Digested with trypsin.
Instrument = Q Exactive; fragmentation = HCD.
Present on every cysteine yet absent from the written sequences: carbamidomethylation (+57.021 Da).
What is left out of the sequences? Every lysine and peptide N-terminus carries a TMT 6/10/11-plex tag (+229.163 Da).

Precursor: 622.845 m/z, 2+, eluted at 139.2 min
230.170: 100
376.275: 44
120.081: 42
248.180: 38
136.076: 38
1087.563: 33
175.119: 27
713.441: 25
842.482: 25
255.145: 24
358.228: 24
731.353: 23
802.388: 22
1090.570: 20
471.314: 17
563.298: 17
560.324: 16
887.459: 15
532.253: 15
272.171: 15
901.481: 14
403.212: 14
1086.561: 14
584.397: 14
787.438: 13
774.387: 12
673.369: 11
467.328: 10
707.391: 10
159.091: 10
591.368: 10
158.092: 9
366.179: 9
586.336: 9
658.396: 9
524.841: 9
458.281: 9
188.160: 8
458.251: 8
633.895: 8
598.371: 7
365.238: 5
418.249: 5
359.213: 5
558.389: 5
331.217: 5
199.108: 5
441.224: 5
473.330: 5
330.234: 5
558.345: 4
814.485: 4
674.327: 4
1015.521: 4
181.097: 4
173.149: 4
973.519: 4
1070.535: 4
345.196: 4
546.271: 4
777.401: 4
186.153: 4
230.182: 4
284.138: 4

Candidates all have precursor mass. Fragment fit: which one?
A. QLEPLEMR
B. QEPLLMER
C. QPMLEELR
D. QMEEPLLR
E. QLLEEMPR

Option E: QLLEEMPR. Count of matched b and y ions: 5 for A, 3 for B, 3 for C, 3 for D and 12 for E.

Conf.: 99%
Identified fragments:
- 158.092: y(1)-NH3
- 175.119: y(1)
- 230.170: whole tag
- 255.145: y(2)-NH3
- 272.171: y(2)
- 330.234: a(1)
- 358.228: b(1)
- 403.212: y(3)
- 471.314: b(2)
- 532.253: y(4)
- 584.397: b(3)
- 713.441: b(4)
- 774.387: y(6)
- 814.485: a(5)
- 842.482: b(5)
- 887.459: y(7)
- 973.519: b(6)
Likely co-fragmented peptide: TSPASLDFPESQK/3 at m/z 622.34, with y(1) 376.275, b(2) 418.249, b(4) 586.336, y(3) 591.368, b(5) 673.369, b(7) 901.481